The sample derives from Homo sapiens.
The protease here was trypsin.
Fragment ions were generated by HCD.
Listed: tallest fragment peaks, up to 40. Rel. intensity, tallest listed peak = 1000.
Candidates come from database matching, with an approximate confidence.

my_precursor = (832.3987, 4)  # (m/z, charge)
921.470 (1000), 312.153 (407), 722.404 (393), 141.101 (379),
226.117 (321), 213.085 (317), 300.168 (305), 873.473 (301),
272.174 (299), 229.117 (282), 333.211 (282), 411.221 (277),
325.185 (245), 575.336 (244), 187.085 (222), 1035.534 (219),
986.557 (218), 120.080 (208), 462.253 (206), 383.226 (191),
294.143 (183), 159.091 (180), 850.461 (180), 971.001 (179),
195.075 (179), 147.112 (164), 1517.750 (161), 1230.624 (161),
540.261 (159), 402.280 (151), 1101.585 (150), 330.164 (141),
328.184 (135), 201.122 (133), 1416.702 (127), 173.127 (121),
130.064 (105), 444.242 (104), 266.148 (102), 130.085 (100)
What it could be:
  LWSNGFSLDDGELRPYNEPTNAQFLESVK (90%)
PTMs: none
Chemical formula: C149H220N38O49
Theoretical neutral mass: 3325.5891 Da
Backbone bonds with an ion: 8 of 28
Taxon: Homo sapiens
Order not shown by the fragments: L1-W2, S3-T20, N21-A22, S27-V28
Interpreted peaks:
ion	m/z
imm(F)	120.080
y1-NH3	130.085
y1	147.112
imm(W)	159.091
a2	272.174
b2	300.168
int. LES-H2O	312.153
int. LES	330.164
y3	333.211
y4-H2O	444.242
y4	462.253
y5	575.336
y6	722.404
y7	850.461
y9	1035.534